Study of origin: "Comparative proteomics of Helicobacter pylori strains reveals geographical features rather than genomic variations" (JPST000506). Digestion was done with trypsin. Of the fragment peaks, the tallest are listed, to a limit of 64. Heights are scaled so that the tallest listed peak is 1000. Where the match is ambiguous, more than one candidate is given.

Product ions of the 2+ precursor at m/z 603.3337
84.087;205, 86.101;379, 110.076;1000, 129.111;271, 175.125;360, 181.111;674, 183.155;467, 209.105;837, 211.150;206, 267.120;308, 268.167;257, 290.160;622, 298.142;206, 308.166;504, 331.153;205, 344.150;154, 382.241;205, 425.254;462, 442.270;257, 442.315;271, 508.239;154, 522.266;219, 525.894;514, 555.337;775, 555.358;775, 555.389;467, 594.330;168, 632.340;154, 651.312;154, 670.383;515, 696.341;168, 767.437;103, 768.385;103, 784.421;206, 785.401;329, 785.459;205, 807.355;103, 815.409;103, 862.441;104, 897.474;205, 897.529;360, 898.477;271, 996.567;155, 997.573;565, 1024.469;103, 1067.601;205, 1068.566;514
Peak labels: 110.076 = a1, 129.111 = imm. R, 175.125 = y1, 181.111 = a2, 209.105 = b2, 268.167 = PLG internal, 290.160 = b3-H2O, 308.166 = b3, 425.254 = y4-NH3, 442.270 = y4, 555.358 = y5, 594.330 = parent-H2O 2+, 651.312 = b6, 670.383 = y6, 768.385 = y7-NH3, 785.401 = y7, 898.477 = y8, 997.573 = y9, 1068.566 = y10
Ranking: {"HAVIN[Deamidated]DLPLGR": 0.95}
Mods: deamidation on N5 | Molecular formula: C53H88N16O16 | Theoretical neutral mass: 1204.6564 Da | Error: -3.0 ppm | Matched intensity: 56% | Bonds covered: 8 of 10 | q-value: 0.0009 | Taxon: Helicobacter pylori | Neutral mass: 1204.653 Da | Order taken from the database: P8-G10